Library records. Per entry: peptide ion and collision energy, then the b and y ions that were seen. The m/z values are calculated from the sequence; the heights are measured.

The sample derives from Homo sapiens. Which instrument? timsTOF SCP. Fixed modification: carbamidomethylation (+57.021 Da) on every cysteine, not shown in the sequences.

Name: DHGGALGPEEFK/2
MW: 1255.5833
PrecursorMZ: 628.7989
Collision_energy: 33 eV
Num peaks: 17
253.093 75 b2
294.181 100 y2
367.136 59 b4
423.224 51 y3
438.173 41 b5
551.257 91 b6
552.266 12 y4
608.279 52 b7
649.319 80 y5
706.341 80 y6
819.425 49 y7
834.374 6 b9
890.462 29 y8
947.483 59 y9
963.417 19 b10
1004.505 52 y10
1110.485 30 b11

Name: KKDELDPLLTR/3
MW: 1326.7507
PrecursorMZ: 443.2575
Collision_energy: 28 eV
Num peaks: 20
251.671 3 y4^2
276.167 38 y2
300.197 34 y5^2
307.679 30 b5^2
365.193 23 b6^2
372.224 26 b3
389.251 100 y3
413.719 31 b7^2
470.261 20 b8^2
501.267 28 b4
502.335 70 y4
577.327 38 b10^2
599.388 46 y5
600.335 3 y10^2
614.351 20 b5
714.414 18 y6
729.378 68 b6
826.430 34 b7
827.499 15 y7
939.515 19 b8

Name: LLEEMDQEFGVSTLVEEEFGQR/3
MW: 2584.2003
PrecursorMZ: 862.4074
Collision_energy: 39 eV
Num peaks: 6
360.199 100 y3
507.267 43 y4
636.310 82 y5
731.328 100 b6
894.395 64 y7
993.464 10 y8

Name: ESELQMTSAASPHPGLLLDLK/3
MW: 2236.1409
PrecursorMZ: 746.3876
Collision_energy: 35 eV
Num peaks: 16
346.124 31 b3
434.779 20 y8^2
459.209 66 b4
488.308 29 y4
587.267 35 b5
601.392 41 y5
630.869 49 y12^2
666.388 60 y13^2
709.904 70 y14^2
718.308 54 b6
760.428 77 y15^2
771.497 79 y7
825.948 100 y16^2
868.550 28 y8
889.977 59 y17^2
946.519 5 y18^2

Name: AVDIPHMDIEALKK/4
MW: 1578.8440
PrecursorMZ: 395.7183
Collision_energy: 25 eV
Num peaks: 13
275.208 44 y2
286.140 60 b3
388.292 38 y3
459.329 100 y4
542.795 53 y9^2
588.372 43 y5
591.321 70 y10^2
647.863 40 y11^2
701.456 29 y6
705.376 41 y12^2
816.483 42 y7
947.523 45 y8
1084.582 25 y9